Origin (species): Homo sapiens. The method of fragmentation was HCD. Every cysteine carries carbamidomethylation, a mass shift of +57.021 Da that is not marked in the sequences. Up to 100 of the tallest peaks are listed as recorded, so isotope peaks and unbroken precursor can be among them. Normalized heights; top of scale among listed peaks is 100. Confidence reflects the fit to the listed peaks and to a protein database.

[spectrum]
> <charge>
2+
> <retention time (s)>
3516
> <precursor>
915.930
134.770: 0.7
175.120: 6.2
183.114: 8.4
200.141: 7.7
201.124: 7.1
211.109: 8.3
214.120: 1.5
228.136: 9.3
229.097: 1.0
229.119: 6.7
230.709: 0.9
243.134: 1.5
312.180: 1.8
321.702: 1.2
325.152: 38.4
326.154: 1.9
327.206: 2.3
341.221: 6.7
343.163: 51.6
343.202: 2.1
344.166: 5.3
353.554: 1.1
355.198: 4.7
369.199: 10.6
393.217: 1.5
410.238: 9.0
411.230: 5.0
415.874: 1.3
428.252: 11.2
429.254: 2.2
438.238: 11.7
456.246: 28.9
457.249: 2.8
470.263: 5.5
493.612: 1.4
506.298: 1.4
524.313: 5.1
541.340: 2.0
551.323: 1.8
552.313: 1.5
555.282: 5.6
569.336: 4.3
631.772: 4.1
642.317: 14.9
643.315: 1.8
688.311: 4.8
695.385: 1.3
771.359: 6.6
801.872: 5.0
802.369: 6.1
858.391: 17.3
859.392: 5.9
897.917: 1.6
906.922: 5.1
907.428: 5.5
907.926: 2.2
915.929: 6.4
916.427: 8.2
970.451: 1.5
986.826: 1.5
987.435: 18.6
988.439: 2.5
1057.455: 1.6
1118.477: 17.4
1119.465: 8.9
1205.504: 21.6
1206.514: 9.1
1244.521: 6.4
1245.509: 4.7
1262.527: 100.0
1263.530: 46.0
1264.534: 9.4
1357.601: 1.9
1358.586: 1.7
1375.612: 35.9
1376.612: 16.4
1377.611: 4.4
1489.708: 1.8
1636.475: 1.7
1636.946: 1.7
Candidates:
1) EVNLLGSMESESWGHR: firm, 99%
Theoretical neutral mass: 1829.8366 Da
Explained intensity: 89%
Source protein: KN motif and ankyrin repeat domain-containing protein 4 (KANK4, Q5T7N3)
Location: 433-448
Organism: Homo sapiens
Annotated peaks:
m/z 1262.527: y11
m/z 343.163: b3
m/z 1263.530: y11 isotope
m/z 325.152: b3-H2O
m/z 1375.612: y12
m/z 456.246: b4
m/z 1205.504: y10
m/z 987.435: y8
m/z 1118.477: y9
m/z 858.391: y7
m/z 1376.612: y12 isotope
m/z 642.317: y5
m/z 438.238: b4-H2O
m/z 428.252: a4
m/z 369.199: y3
m/z 1264.534: y11 2nd isotope
m/z 228.136: internal-NL
m/z 1206.514: y10 isotope
m/z 211.109: b2-H2O
m/z 916.427: precursor^2 isotope
m/z 200.141: internal-NL-CO
m/z 201.124: a2
m/z 341.221: internal-NLL
m/z 229.119: b2
m/z 771.359: y6
m/z 1244.521: y11-H2O
m/z 915.929: precursor^2
m/z 175.120: y1
m/z 802.369: y14^2 isotope
m/z 859.392: y7 isotope
m/z 555.282: y4
m/z 907.428: precursor-H2O^2 isotope
m/z 344.166: b3 isotope
m/z 906.922: precursor-H2O^2
m/z 801.872: y14^2
m/z 688.311: y12^2
m/z 1245.509: y11-NH3
m/z 1377.611: y12 2nd isotope
m/z 569.336: b5
m/z 631.772: y11^2
m/z 457.249: b4 isotope
m/z 988.439: y8 isotope
m/z 327.206: internal-VNL
m/z 429.254: a4 isotope
m/z 907.926: precursor-H2O^2 2nd isotope
m/z 541.340: a5
m/z 1357.601: y12-H2O
m/z 326.154: b3-H2O isotope
m/z 551.323: b5-H2O
m/z 312.180: y2
m/z 643.315: y5 isotope
m/z 1358.586: y12-NH3
m/z 214.120: internal-VN